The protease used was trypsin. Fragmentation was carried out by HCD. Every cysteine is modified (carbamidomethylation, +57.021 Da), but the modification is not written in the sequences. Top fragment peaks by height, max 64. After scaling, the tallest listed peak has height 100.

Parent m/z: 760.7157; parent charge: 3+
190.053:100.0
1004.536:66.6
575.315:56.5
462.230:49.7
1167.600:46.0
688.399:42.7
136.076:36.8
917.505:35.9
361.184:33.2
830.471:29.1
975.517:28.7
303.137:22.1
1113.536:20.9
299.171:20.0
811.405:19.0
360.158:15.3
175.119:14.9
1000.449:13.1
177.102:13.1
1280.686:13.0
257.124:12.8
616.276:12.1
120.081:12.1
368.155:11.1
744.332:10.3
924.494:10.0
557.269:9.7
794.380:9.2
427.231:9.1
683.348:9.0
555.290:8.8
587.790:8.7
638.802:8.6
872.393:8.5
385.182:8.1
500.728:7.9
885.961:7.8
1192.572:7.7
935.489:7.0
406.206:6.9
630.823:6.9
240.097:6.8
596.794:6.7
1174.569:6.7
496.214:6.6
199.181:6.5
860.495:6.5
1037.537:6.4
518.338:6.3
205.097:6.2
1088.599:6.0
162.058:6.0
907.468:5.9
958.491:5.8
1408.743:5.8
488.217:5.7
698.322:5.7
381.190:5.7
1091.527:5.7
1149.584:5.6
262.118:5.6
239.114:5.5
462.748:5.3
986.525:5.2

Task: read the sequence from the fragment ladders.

Precursor record: m/z 760.7157 | charge 3+ | neutral mass 2279.125 Da.

The y series is read from the C-terminus and starts from water plus a proton (19.018):
y1 175.119: +156.101 = R
y? 361.184: +186.065 = a gap that may be W, or A + D, or E + G (this step gives no order)
y? 462.230: +101.046 = T
y? 575.315: +113.085 = L/I
y? 688.399: +113.084 = L/I
y? 830.471: +142.072 = possibly A + A
y? 917.505: +87.034 = S
y? 1004.536: +87.031 = S
y? 1167.600: +163.064 = Y
y? 1280.686: +113.086 = L/I
y? 1408.743: +128.057 = Q
Intact peptide (MH+) less the final y ion: 871.39 = an unresolved gap

b ladder, starting at 1.007 for a proton, read from the N-terminus:
b1 190.053: +189.046 = M(+15.99) with the terminal +42.01
b2 303.137: +113.084 = L/I
b3 360.158: +57.021 = G
b4 488.217: +128.059 = Q
b5 616.276: +128.059 = Q
b6 744.332: +128.056 = Q
b7 872.393: +128.061 = Q
b8 1000.449: +128.056 = Q
b9 1113.536: +113.087 = L/I

Partial sequence: [Acetyl]-M[Oxidation]LGQQQQQLYSS[gap 142.072]LLT[gap 186.065]R. L = Leu or Ile.

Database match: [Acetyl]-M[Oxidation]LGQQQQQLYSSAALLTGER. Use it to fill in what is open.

The gap of 142.072 is AA, calculated 142.074.
The gap of 186.065 is GE, calculated 186.064.
The whole peptide comes to 2279.122 Da, against 2279.125 measured.

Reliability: almost certain, 99%
Ion assignments: 136.076 [immonium Y], 162.058 [a1], 175.119 [y1], 190.053 [b1], 257.124 [int QQ], 299.171 [int LGQ], 303.137 [b2], 360.158 [b3], 361.184 [y3], 385.182 [int QQQ], 427.231 [int LGQQ], 462.230 [y4], 488.217 [b4], 575.315 [y5], 616.276 [b5], 688.399 [y6], 744.332 [b6], 830.471 [y8], 872.393 [b7], 917.505 [y9], 986.525 [y10-H2O], 1000.449 [b8], 1004.536 [y10], 1037.537 [y19-NH3(2+)], 1113.536 [b9], 1149.584 [y11-H2O], 1167.600 [y11], 1280.686 [y12], 1408.743 [y13]